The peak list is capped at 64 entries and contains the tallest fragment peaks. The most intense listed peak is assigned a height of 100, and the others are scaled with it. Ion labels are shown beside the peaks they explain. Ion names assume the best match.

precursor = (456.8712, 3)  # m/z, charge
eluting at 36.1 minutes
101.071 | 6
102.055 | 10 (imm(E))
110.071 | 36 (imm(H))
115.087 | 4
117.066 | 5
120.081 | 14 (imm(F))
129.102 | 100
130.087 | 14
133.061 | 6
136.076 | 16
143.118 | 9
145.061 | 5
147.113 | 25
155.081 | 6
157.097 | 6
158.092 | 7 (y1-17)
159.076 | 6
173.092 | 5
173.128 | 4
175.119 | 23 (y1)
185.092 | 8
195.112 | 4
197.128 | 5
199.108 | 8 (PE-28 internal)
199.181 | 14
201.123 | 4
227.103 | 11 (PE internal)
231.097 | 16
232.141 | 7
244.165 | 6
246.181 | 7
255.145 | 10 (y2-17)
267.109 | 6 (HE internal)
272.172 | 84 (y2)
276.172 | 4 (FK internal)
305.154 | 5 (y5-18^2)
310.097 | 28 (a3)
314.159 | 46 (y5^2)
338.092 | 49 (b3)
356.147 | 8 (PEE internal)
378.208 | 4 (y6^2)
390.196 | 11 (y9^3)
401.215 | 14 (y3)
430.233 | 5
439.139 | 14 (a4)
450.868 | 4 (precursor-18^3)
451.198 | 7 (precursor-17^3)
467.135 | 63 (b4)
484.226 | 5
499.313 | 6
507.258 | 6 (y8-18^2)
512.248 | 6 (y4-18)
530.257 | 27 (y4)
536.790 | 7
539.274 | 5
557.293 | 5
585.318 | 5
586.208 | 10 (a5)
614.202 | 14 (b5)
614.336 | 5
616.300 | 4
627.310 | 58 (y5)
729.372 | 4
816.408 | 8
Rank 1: C[Pyro-carbamidomethyl]GHEFKPEEPR (0.70)
Observed mass: 1367.592 Da

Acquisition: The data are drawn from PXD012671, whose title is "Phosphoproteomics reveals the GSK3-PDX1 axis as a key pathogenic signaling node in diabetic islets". Species in the dataset: Homo sapiens and Mus musculus. The study maps proteome and phosphoproteome remodeling in pancreatic islets of obese diabetic mice versus controls and in human islets chronically exposed to high glucose, to identify signaling nodes such as GSK3-PDX1 that control insulin secretion. Only one human islet run is present here. The sample: material: pancreatic islets. Peptides were produced with trypsin as the protease. Run on Q Exactive, fragmented with HCD.